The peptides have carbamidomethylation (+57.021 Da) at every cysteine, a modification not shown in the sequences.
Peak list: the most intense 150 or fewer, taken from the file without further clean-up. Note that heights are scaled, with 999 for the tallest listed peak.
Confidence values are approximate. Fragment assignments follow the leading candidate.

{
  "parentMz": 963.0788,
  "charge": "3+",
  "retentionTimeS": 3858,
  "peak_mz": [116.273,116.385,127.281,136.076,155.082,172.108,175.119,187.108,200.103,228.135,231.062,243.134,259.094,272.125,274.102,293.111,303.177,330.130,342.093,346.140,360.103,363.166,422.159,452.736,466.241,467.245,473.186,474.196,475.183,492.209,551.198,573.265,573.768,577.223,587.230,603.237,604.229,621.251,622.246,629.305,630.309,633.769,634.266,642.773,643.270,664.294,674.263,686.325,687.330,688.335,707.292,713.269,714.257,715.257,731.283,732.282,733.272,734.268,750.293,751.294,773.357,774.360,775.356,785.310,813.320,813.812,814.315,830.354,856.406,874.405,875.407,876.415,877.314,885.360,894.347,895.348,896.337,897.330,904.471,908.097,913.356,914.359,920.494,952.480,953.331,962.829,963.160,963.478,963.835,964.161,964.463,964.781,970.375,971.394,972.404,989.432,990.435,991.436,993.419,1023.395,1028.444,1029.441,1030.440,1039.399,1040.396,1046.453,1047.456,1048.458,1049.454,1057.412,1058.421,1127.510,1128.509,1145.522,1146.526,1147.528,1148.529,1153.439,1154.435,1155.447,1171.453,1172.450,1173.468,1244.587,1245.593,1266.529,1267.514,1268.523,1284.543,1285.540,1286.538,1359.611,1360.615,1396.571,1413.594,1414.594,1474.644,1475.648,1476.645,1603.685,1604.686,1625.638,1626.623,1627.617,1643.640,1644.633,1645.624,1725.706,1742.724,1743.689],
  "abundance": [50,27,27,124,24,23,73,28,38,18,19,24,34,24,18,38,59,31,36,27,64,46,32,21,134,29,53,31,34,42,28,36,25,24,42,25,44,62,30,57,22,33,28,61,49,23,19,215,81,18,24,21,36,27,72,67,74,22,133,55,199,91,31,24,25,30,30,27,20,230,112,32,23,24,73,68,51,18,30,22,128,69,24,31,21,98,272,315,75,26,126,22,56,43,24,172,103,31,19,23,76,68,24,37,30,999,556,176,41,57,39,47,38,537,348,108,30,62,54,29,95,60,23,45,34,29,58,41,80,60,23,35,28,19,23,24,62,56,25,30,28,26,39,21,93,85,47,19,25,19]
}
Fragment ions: 175.119 y1; 303.177 y2; 466.241 y3; 629.305 y4; 686.325 y5; 773.357 y6; 874.405 y7; 989.432 y8; 1046.453 y9; 1145.522 y10; 573.265 y10++; 1244.587 y11; 1359.611 y12; 1474.644 y13; 1603.685 y14; 200.103 b2; 363.166 b3; 492.209 b4; 621.251 b5; 750.293 b6; 913.356 b7; 970.375 b8; 1057.412 b9; 1171.453 b10; 1284.543 b11; 1643.640 b14; 1028.444 y9-H2O; 1127.510 y10-H2O; 346.140 b3-NH3; 474.196 b4-H2O; 475.183 b4-NH3; 603.237 b5-H2O; 604.229 b5-NH3; 733.272 b6-NH3; 896.337 b7-NH3; 1039.399 b9-H2O; 1153.439 b10-H2O; 1266.529 b11-H2O; 1267.514 b11-NH3; 172.108 a2; 885.360 a7; 228.135 int. NL; 231.062 int. DD; 243.134 int. LE; 259.094 int. EE; 272.125 int. VGD; 274.102 int. GDT; 293.111 int. YE; 330.130 int. DDV; 342.093 int. EDD-H2O; 360.103 int. EDD; 422.159 int. YEE; 473.186 int. LEDD; 551.198 int. YEEE; 136.076 Y immonium; 467.245 y3 M+1; 573.768 y10++ M+1; 630.309 y4 M+1; 687.330 y5 M+1; 688.335 y5 M+2; 751.294 b6 M+1; 774.360 y6 M+1; 875.407 y7 M+1; 876.415 y7 M+2; 914.359 b7 M+1; 990.435 y8 M+1; 991.436 y8 M+2; 1029.441 y9-H2O M+1; 1030.440 y9-H2O M+2; 1040.396 b9-H2O M+1; 1047.456 y9 M+1; 1048.458 y9 M+2; 1049.454 y9 M+3; 1058.421 b9 M+1; 1128.509 y10-H2O M+1; 1146.526 y10 M+1; 1147.528 y10 M+2; 1148.529 y10 M+3; 1154.435 b10-H2O M+1; 1155.447 b10-H2O M+2; 1172.450 b10 M+1; 1245.593 y11 M+1; 1268.523 b11-NH3 M+1; 1285.540 b11 M+1; 1286.538 b11 M+2; 1360.615 y12 M+1; 1475.648 y13 M+1; 1476.645 y13 M+2; 1604.686 y14 M+1; 1644.633 b14 M+1; 1645.624 b14 M+2
Leading candidate: QAYEEEYGSNLEDDVVGDTSGYYQR 99%
PTMs: none
Chemical formula: C123H175N31O50
Mass error: +1.4 ppm
Explained intensity: 75%
Backbone bonds with an ion: 23 of 24
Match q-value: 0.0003
Protein match: Annexin A5 (Anxa5, P14668)
Position in protein: 125-149
Species: Rattus norvegicus

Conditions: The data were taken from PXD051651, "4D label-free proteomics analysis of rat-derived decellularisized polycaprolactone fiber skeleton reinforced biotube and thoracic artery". Sample origin: Rattus norvegicus. Sample details: material: decellularized polycaprolactone fiber reinforced biotube. Enzyme used for proteolysis: trypsin. Data were collected with HCD fragmentation on Orbitrap Fusion.